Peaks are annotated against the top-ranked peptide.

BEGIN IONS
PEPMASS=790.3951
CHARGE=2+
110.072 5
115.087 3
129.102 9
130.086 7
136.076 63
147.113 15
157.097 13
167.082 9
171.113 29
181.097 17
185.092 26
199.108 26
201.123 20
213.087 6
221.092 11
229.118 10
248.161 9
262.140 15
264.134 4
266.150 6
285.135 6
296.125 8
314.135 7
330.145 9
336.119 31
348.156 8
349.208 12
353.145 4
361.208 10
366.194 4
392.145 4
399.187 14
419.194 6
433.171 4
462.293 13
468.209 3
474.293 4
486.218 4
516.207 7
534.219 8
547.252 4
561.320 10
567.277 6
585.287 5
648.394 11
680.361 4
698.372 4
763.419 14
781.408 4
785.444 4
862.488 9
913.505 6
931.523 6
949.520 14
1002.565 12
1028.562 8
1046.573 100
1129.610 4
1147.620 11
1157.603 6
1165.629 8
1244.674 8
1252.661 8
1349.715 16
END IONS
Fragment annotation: 147.113 = y1 +K, 248.161 = y2 +T, 349.208 = y3 +T, 462.293 = y4 +L, 648.394 = y6 +SV, 763.419 = y7 +D, 862.488 = y8 +V, 949.520 = y9 +S, 1046.573 = y10 +P, 1147.620 = y11 +T, 1244.674 = y12 +P, 221.092 = b2 +YG, 336.119 = b3 +D, 433.171 = b4 +P, 534.219 = b5 +T, 129.102 = y1-H2O, 130.086 = y1-NH3, 1028.562 = y10-H2O, 1129.610 = y11-H2O, 516.207 = b5-H2O, 157.097 = PS-CO internal, 167.082 = PS-H2O internal, 171.113 = PT-CO internal, 181.097 = PT-H2O internal, 185.092 = PS internal, 199.108 = PT internal, 213.087 = DP internal, 296.125 = DPT-H2O internal, 314.135 = DPT internal, 399.187 = PSVD internal, 486.218 = PSVDS internal, 585.287 = PSVDSV internal, 136.076 = Imm-Y
Leading candidate: YGDPTPSVDSVLTTK (99%)
PTMs: none
Chemical formula: C69H110N16O26
Theoretical neutral mass: 1578.7777 Da
Precursor error: -1.3 ppm
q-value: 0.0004
Precursor neutral mass: 1578.776 Da

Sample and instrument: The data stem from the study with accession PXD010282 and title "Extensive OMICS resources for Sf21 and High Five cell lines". Species listed for the study: Spodoptera frugiperda and Trichoplusia ni. Experimental condition: strain: Sf21; material: cells; extract: tryptic peptides, high pH reversed-phase prefractionated; method: MaxQuant Andromeda peak list, HCD FTMS. Peptides were generated by digestion with trypsin. Fragments with a clear isotope pattern were recalculated as singly charged ions.